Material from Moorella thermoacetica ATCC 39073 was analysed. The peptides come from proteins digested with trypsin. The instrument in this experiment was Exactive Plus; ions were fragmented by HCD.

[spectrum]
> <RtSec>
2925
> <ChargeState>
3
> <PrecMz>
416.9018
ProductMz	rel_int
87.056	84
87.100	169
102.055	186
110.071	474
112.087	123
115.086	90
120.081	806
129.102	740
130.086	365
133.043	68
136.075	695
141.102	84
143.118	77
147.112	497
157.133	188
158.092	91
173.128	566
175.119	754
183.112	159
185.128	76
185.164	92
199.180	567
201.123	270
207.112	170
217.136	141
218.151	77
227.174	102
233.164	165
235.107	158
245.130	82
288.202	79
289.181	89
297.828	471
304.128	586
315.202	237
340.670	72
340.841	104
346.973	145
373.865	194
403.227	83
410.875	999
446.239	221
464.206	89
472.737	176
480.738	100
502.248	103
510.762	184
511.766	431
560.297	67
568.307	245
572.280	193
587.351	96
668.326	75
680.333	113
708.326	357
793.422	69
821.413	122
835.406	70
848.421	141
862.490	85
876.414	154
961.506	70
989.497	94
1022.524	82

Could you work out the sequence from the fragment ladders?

The precursor, m/z 416.9018 with charge state 3+, has neutral mass 1247.684 Da.

The y series is read from the C-terminus and starts from water plus a proton (19.018):
y1 147.112: +128.094 = K
y2 218.151: +71.039 = A
y3 315.202: +97.051 = P
y(n) 862.490: +547.288 = a gap that this step does not resolve
y(n) 1022.524: +160.034 = C(+57.02)
Gap from the last y ion to MH+: 226.17 = a mass that would fit L/I + L/I

So far the sequence reads (226.17 Da)C[Carbamidomethyl](547.288 Da)PAK, with masses in place of the unread parts.

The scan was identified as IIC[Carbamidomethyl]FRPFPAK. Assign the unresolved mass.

226.17 Da is II, whose residues add up to 226.168.
547.288 Da is FRPF, whose residues add up to 547.291.
Calculated mass 1247.685 Da; observed 1247.684 Da.

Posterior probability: 99%
Assigned peaks:
112.087 Imm-R-NH3
120.081 Imm-F
129.102 y1-H2O+
130.086 y1-NH3+
133.043 Imm-C(cam)
147.112 y1+
199.180 a2+
201.123 y2-NH3+
218.151 y2+
227.174 b2+
315.202 y3+
464.206 C[Carbamidomethyl]FR internal
511.766 y8++
568.307 y9++
862.490 y7+
1022.524 y8+